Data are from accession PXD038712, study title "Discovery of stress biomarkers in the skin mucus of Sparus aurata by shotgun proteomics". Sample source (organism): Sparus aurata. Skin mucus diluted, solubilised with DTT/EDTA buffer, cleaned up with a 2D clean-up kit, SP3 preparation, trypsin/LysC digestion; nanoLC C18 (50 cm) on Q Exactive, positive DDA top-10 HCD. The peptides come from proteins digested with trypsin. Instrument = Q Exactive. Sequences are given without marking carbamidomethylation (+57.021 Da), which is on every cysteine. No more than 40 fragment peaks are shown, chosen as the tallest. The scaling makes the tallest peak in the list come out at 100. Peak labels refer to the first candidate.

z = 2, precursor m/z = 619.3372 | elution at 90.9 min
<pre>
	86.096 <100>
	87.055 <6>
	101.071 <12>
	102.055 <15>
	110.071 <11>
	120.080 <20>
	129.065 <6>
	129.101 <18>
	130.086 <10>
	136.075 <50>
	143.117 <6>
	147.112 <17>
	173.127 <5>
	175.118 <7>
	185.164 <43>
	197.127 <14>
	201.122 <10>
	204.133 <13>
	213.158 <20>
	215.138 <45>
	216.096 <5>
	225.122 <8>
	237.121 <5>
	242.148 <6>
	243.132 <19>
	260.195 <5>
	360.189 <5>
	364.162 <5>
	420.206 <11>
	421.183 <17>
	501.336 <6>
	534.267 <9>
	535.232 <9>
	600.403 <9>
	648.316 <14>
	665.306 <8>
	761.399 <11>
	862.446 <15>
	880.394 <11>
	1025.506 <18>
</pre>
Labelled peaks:
  86.096 imm L/I
  102.055 imm E
  129.101 y1-H2O
  130.086 y1-NH3
  136.075 imm Y
  147.112 y1
  185.164 a2
  197.127 int(TL-H2O)
  204.133 y2
  213.158 b2
  215.138 int(TL)
  420.206 y4
  535.232 y5
  648.316 y6
  761.399 y7
  862.446 y8
  1025.506 y9
Matches:
1. VLYTLLDSEGK: high
Elemental formula: C56H92N12O19 | Share of listed intensity explained: 68% | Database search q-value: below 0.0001 | Organism: Sparus aurata | Neutral mass: 1236.660 Da | Order not fixed by the main ion series: V1-L2, S8-E9
Probably mixed in: ELLSQMIGCGK, charge 2, m/z 618.31; its peaks: b2 243.132, y3 364.162, y4 421.183, y5 534.267, y6 665.306, y8 880.394